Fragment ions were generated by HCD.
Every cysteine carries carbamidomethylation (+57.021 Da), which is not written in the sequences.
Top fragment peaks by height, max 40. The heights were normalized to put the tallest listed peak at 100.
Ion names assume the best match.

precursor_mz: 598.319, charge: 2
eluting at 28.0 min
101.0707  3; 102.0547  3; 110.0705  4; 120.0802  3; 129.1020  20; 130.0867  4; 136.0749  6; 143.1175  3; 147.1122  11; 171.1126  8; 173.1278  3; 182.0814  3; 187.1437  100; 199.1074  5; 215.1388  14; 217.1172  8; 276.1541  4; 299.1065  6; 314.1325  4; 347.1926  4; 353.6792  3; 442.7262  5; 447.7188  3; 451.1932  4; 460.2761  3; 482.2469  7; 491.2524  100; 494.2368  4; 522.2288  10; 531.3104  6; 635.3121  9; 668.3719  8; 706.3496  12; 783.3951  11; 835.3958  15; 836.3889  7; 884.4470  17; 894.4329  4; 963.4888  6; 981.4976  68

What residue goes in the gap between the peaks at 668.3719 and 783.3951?
With a residue mass of 115.0269, aspartate (D) matches the gap of 115.0232.

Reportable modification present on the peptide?
No, none to report.

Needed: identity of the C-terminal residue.
K = lysine.

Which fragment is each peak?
{"147.1122": "y1", "276.1541": "y2", "347.1926": "y3", "460.2761": "y4", "531.3104": "y5", "668.3719": "y6", "783.3951": "y7", "884.4470": "y8", "442.7262": "y8++", "981.4976": "y9", "491.2524": "y9++", "215.1388": "b2", "129.1020": "y1-H2O", "130.0867": "y1-NH3", "963.4888": "y9-H2O", "482.2469": "y9-H2O++", "187.1437": "a2", "171.1126": "int(PT-CO)", "199.1074": "int(PT)", "314.1325": "int(PTD)", "451.1932": "int(PTDH)", "522.2288": "int(PTDHA)", "635.3121": "int(PTDHAL)", "102.0547": "Imm-E", "110.0705": "Imm-H"}

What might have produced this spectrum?
TLPTDHALAEK
Match confidence: 99%

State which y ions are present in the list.
y1, y2, y3, y4, y5, y6, y7, y8 and y9.

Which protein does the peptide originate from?
Metalloreductase STEAP3 (STEAP3, Q658P3), residues 474 to 484.

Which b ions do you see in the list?
b2.